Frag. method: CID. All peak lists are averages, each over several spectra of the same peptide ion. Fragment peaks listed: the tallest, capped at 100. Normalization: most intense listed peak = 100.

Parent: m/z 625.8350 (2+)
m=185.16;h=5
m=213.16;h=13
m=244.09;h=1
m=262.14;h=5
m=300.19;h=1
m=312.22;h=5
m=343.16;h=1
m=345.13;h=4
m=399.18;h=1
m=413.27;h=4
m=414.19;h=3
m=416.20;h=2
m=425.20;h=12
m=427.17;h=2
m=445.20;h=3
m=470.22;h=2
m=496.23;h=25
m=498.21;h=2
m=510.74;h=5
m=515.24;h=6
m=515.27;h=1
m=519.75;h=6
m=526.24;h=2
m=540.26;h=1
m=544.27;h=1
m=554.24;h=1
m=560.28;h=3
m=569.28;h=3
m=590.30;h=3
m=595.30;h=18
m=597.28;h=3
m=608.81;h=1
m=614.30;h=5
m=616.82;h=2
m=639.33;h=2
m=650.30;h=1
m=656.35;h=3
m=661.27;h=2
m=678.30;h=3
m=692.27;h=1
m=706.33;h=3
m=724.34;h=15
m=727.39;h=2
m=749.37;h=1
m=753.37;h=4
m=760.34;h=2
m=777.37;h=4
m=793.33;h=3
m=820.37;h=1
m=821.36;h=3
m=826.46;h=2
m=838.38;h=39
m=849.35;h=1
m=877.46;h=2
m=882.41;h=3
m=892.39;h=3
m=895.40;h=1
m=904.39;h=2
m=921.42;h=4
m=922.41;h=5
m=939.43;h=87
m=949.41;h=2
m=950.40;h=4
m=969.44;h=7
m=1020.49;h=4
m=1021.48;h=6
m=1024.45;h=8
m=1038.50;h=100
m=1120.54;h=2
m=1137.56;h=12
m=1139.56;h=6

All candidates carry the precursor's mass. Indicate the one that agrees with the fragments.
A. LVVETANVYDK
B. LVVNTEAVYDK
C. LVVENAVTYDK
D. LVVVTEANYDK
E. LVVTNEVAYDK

Option E.

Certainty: 99%
Annotated peaks:
mz,ion
1038.50,y9
939.43,y8
838.38,y7
496.23,y4
595.30,y5
724.34,y6
213.16,b2
425.20,y3
1137.56,y10
1021.48,y9-NH3
519.75,y9 2+
312.22,b3
185.16,a2
922.41,y8-NH3
510.74,y9-H2O 2+
262.14,y2
1020.49,y9-H2O
345.13,int(TNE)
413.27,b4
921.42,y8-H2O
706.33,y6-H2O
414.19,int(NEVA)
656.35,b6
569.28,y10 2+
560.28,y10-H2O 2+
821.36,y7-NH3
470.22,y8 2+
639.33,b6-NH3
616.82,prec-H2O 2+
826.46,b8
1120.54,y10-NH3
343.16,int(NEV)
244.09,int(NE)
300.19,int(VVT)
820.37,y7-H2O